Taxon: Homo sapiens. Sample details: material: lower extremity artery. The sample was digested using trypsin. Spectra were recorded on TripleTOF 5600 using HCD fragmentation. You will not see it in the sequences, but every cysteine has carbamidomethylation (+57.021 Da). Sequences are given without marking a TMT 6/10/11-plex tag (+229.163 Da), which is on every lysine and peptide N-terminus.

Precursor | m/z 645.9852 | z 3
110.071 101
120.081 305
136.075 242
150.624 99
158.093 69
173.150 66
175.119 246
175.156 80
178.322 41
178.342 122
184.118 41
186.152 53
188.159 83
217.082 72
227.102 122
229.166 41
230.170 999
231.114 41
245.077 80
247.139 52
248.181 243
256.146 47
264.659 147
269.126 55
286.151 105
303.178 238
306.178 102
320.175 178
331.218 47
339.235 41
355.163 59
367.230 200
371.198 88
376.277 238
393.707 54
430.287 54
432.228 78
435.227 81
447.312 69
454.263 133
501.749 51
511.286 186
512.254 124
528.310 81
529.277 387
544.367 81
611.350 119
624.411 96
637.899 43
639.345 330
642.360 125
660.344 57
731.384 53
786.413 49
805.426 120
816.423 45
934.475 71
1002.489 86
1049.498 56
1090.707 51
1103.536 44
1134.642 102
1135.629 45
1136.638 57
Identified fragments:
y1 +R: 175.119
y2 +Q: 303.178
y3 +E: 432.228
y4 +P: 529.277
y5 +L: 642.360
y6 +Y: 805.426
y7 +E: 934.475
y8 +D: 1049.498
b1 +H: 367.230
b1²⁺: 184.118
b2 +S: 454.263
b3 +G: 511.286
b3²⁺: 256.146
b4 +Q: 639.345
b4²⁺: 320.175
b5 +F: 786.413
b5²⁺: 393.707
b7 +TD: 1002.489
b7²⁺: 501.749
y1-NH3: 158.093
y2-NH3: 286.151
y4-NH3: 512.254
b3-H2O²⁺: 247.139
b6-H2O²⁺: 435.227
a1: 339.235
a4: 611.350
int. TD: 217.082
int. PE: 227.102
int. DE: 245.077
int. PEQ: 355.163
Imm-H: 110.071
Imm-F: 120.081
Imm-Y: 136.075
tag ion: 230.170
Leading candidate: HSGQFTDEYLPEQR (0.99)
Calculated monoisotopic mass: 1934.9325 Da; Precursor mass error: +0.6 ppm; Organism: Homo sapiens